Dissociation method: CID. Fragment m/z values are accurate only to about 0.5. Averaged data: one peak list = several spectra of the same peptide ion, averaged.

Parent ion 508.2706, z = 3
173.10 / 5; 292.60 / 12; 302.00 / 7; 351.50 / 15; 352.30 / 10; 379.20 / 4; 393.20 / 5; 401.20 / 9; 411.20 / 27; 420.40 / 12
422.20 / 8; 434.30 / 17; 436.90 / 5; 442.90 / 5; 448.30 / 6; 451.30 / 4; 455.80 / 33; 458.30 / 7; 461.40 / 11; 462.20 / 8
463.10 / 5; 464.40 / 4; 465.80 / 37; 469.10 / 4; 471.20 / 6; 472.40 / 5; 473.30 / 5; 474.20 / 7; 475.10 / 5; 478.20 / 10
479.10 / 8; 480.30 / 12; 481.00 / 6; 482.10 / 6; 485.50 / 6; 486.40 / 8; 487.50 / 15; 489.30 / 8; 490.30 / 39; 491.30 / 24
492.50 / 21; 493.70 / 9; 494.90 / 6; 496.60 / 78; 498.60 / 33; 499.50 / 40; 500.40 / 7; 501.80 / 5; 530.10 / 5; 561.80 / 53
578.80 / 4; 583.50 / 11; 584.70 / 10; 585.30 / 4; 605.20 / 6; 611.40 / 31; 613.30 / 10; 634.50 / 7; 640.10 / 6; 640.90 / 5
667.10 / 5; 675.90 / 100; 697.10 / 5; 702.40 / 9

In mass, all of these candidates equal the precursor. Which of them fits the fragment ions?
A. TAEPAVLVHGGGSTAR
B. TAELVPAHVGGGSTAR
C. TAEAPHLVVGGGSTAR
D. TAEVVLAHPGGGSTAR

The answer is D. Compare the matched b and y ions: 8 for A, 8 for B, 9 for C and 16 for D.

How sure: very strong
Assignments: 434.30 y(4); 605.20 y(7); 702.40 y(8); 420.40 y(9)++; 455.80 y(10)++; 561.80 y(12)++; 611.40 y(13)++; 675.90 y(14)++; 173.10 b(2); 401.20 b(4); 613.30 b(6); 411.20 b(8)++ or y(9)-H2O++